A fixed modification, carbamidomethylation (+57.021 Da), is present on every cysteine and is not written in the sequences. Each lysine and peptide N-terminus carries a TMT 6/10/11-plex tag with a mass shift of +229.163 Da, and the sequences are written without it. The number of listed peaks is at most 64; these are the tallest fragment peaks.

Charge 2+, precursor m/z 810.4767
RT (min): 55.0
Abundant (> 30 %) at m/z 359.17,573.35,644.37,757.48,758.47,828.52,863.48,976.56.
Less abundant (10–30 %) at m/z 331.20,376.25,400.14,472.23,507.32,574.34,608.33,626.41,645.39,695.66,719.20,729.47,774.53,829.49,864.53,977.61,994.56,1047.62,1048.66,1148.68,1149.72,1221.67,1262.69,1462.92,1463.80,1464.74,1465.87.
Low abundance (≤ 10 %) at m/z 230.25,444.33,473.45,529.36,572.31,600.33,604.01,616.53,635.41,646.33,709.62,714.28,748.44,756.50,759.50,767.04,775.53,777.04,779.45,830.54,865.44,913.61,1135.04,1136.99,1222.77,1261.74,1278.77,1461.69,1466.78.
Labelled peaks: 376.25 y1 | 507.32 y2 | 608.33 y3 | 863.48 y6 | 976.56 y7 | 1047.62 y8 | 1148.68 y9 | 1261.74 y10 | 359.17 b1 | 472.23 b2 | 573.35 b3 | 644.37 b4 | 757.48 b5 | 828.52 b6 | 774.53 y5-H2O | 626.41 b4-H2O | 994.56 b8-H2O | 331.20 a1 | 444.33 a2 | 616.53 a4 | 729.47 a5 | 574.34 b3 M+1 | 645.39 b4 M+1 | 758.47 b5 M+1 | 829.49 b6 M+1 | 864.53 y6 M+1 | 977.61 y7 M+1 | 1048.66 y8 M+1 | 1149.72 y9 M+1
Possible peptides:
1) ELTALAPSTMK | 0.99
PTMs: only the fixed ones; Molecular formula: C66[13C]8H128N14[15N]2O21S; Theoretical neutral mass: 1618.9370 Da; Precursor mass error: +1.2 ppm; Backbone bonds with an ion: 9 of 10; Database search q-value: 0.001; Neutral mass: 1618.939 Da; Residues whose order the peaks leave open: P7-S8

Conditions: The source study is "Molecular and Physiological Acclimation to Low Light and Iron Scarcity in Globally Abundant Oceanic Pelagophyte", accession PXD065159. The sample originates from Pelagomonas calceolata. Recorded for this sample: strain: CCMP1756; material: cells; medium: Aquil synthetic seawater; mixed conditions: iron replete, deplete and resupply at high and low light, day and night, plus pooled reference; fraction: 4. Digested with trypsin. Mass spectrometer LTQ Orbitrap Velos, fragmentation CID. Fragment masses are of low resolution, good to about 0.5 m/z.